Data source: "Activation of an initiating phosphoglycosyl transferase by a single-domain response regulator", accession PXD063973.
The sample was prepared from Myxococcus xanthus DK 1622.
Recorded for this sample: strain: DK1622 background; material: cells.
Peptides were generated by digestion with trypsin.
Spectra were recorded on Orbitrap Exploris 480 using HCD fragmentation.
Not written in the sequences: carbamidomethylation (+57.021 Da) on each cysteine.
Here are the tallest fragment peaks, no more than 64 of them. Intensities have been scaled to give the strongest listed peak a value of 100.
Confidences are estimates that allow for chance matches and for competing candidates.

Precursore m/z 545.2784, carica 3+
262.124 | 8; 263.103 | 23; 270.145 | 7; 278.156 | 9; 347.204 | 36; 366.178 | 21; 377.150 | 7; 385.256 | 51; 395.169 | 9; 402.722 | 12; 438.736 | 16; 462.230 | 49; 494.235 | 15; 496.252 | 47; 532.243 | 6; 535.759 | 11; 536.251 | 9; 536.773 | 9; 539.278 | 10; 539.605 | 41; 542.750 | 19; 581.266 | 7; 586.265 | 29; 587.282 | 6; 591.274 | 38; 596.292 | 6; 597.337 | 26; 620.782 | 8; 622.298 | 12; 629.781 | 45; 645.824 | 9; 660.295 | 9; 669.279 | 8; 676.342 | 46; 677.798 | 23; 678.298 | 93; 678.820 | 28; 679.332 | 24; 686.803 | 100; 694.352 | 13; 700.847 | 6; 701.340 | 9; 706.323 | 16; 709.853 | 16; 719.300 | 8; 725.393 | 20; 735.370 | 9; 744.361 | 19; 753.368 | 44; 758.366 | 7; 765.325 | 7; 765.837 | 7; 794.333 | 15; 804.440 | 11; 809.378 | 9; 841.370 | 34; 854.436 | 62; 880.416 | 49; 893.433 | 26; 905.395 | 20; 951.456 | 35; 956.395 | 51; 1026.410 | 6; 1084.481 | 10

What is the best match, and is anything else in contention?
KSQVEGEEREALMK (confidence 99%)

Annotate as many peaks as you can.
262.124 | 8 [?]; 263.103 | 23 [?]; 270.145 | 7 [?]; 278.156 | 9 [y2]; 347.204 | 36 [?]; 366.178 | 21 [?]; 377.150 | 7 [?]; 385.256 | 51 [?]; 395.169 | 9 [?]; 402.722 | 12 [?]; 438.736 | 16 [y7++]; 462.230 | 49 [?]; 494.235 | 15 [?]; 496.252 | 47 [?]; 532.243 | 6 [?]; 535.759 | 11 [?]; 536.251 | 9 [?]; 536.773 | 9 [?]; 539.278 | 10 [precursor-H2O+++]; 539.605 | 41 [precursor-NH3+++]; 542.750 | 19 [?]; 581.266 | 7 [?]; 586.265 | 29 [?]; 587.282 | 6 [y10-H2O++]; 591.274 | 38 [?]; 596.292 | 6 [y10++]; 597.337 | 26 [?]; 620.782 | 8 [?]; 622.298 | 12 [b11++]; 629.781 | 45 [?]; 645.824 | 9 [y11++]; 660.295 | 9 [?]; 669.279 | 8 [?]; 676.342 | 46 [?]; 677.798 | 23 [?]; 678.298 | 93 [?]; 678.820 | 28 [?]; 679.332 | 24 [?]; 686.803 | 100 [?]; 694.352 | 13 [?]; 700.847 | 6 [y12-H2O++]; 701.340 | 9 [y12-NH3++]; 706.323 | 16 [?]; 709.853 | 16 [y12++]; 719.300 | 8 [?]; 725.393 | 20 [?]; 735.370 | 9 [b13-H2O++]; 744.361 | 19 [b13++]; 753.368 | 44 [y13++]; 758.366 | 7 [b7]; 765.325 | 7 [?]; 765.837 | 7 [?]; 794.333 | 15 [?]; 804.440 | 11 [?]; 809.378 | 9 [?]; 841.370 | 34 [?]; 854.436 | 62 [?]; 880.416 | 49 [?]; 893.433 | 26 [?]; 905.395 | 20 [?]; 951.456 | 35 [?]; 956.395 | 51 [?]; 1026.410 | 6 [?]; 1084.481 | 10 [?]
Likely interfering peptide: DFNSSKDYSEDTAR (3+), giving 263.103 b2 | 347.204 y3 | 377.150 b3 | 462.230 y4 | 591.274 y5 | 794.333 b7 | 841.370 y7 | 956.395 y8